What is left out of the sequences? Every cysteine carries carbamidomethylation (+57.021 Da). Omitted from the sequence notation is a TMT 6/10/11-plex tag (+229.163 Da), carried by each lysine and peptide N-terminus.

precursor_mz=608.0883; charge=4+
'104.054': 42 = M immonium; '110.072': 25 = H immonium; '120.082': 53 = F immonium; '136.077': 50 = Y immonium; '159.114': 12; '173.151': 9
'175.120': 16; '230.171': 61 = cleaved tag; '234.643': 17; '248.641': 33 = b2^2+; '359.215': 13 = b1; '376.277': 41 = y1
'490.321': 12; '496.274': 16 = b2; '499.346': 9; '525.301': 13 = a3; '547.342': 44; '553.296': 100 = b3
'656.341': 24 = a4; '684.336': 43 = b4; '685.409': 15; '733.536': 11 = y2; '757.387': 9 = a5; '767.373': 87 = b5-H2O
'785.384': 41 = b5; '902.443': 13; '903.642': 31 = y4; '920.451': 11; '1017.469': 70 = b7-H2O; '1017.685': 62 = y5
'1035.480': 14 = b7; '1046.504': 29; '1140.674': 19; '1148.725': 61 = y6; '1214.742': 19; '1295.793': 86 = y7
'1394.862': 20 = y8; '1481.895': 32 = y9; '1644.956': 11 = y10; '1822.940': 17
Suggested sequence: EHGMTYSVFMNGLKK (0.99)
Formula: C101[13C]12H180N23[15N]3O28S2; Calculated mass: 2428.3215 Da; Precursor mass error: +1.0 ppm; Intensity explained: 81%; Bonds covered: 13 of 14; Protein: Large ribosomal subunit protein bL20 (rplT, Q0KBZ0); Species: Cupriavidus necator; Measured neutral mass: 2428.324 Da

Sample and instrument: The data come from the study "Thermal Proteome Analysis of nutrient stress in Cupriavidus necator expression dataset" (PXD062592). Organism of origin: Cupriavidus necator H16. Sample conditions: strain: H16; material: cells. Enzyme: trypsin. The data come from Q Exactive. Fragments with a clear isotope pattern were recalculated as singly charged ions.